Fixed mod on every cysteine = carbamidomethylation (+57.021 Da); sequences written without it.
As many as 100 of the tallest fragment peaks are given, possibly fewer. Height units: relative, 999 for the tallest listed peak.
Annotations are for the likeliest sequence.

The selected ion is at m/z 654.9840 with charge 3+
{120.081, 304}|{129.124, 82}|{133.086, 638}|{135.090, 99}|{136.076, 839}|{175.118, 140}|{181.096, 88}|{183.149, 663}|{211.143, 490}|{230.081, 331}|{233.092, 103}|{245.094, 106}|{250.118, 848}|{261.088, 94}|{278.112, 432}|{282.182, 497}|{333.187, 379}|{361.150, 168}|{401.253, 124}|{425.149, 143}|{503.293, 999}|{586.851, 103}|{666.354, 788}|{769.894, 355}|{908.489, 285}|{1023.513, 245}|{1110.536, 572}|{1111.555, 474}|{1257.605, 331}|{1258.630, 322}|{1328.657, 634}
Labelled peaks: 175.118 -> y1 +R; 333.187 -> y3 +GT; 503.293 -> y5 +GL; 666.354 -> y6 +Y; 908.489 -> y7 +K[+114.0429]; 1023.513 -> y8 +D; 1110.536 -> y9 +S; 1257.605 -> y10 +F; 1328.657 -> y11 +A; 769.894 -> y13++ +PL; 278.112 -> b2 +NY; 425.149 -> b3 +M[+15.9949]; 261.088 -> b2-NH3; 361.150 -> b3-CH4SO; 250.118 -> a2; 183.149 -> int(PL-CO); 211.143 -> int(PL); 245.094 -> int(M[+15.9949]P); 282.182 -> int(PLA); 120.081 -> imm F; 136.076 -> imm Y
Peptide: NYM[+15.9949]PLAFSDK[+114.0429]YGLGTR
Match confidence: very high
Close rivals: none
Precursor error: -0.2 ppm | Explained intensity: 80% | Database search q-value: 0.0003 | Protein match: Dynactin subunit 4 (DCTN4, Q9UJW0) | Residues: 172-187 | Protein's organism: Homo sapiens

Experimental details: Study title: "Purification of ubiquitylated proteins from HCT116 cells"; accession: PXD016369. Sampled organism(s): Homo sapiens. The sample: strain: HCT116; material: cells; health: colon carcinoma; treatment: untreated; dose: 0 M; time: 0 min; extract: di-Gly peptide enrichment of TUBE-captured ubiquitylated proteins. The peptides result from digestion with trypsin. MS instrument: Q Exactive.